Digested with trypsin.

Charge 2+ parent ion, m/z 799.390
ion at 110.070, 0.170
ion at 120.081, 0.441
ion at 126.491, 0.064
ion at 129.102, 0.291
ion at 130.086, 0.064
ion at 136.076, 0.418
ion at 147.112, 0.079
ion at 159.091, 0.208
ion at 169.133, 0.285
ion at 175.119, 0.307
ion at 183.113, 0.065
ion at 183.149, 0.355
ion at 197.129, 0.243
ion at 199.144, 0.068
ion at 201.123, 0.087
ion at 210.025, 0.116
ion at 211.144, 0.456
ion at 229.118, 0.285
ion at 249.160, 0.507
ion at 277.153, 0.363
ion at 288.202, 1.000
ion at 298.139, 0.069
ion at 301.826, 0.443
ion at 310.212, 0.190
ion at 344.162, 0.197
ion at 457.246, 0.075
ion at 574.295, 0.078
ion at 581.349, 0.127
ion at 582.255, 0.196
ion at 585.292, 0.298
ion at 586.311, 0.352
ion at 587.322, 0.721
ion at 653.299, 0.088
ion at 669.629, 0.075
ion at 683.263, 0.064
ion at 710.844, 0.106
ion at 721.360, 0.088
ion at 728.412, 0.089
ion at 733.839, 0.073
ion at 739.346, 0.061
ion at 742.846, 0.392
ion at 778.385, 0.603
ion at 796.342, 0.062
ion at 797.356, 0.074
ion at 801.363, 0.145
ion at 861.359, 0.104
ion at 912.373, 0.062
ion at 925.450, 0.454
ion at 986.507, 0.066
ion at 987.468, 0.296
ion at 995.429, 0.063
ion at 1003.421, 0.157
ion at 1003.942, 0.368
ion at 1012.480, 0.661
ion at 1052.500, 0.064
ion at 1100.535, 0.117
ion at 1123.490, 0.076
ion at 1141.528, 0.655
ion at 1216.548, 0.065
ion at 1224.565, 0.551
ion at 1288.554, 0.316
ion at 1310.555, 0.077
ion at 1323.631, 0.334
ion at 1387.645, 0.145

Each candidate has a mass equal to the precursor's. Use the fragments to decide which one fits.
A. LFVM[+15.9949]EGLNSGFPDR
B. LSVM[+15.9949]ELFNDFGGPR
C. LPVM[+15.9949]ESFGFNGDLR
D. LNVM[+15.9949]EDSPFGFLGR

C, namely LPVM[+15.9949]ESFGFNGDLR.

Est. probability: 0.99
Fragment annotation: 288.202 -> y2 | 1012.480 -> y9 | 1141.528 -> y10 | 778.385 -> y7 | 1224.565 -> y11-CH4SO | 211.144 -> b2 | 925.450 -> y8 | 120.081 -> immonium F | 742.846 -> y13++ | 183.149 -> a2 | 1323.631 -> y12-CH4SO | 1288.554 -> y11 | 175.119 -> y1 | 229.118 -> DL internal | 169.133 -> PV-CO internal | 197.129 -> PV internal | 344.162 -> PVM[+15.9949] internal | 310.212 -> b3 | 1387.645 -> y12 | 710.844 -> y13-CH4SO++ | 721.360 -> y6 | 201.123 -> DL-CO internal | 574.295 -> y5 | 1310.555 -> b12 | 457.246 -> b4 | 733.839 -> y13-H2O++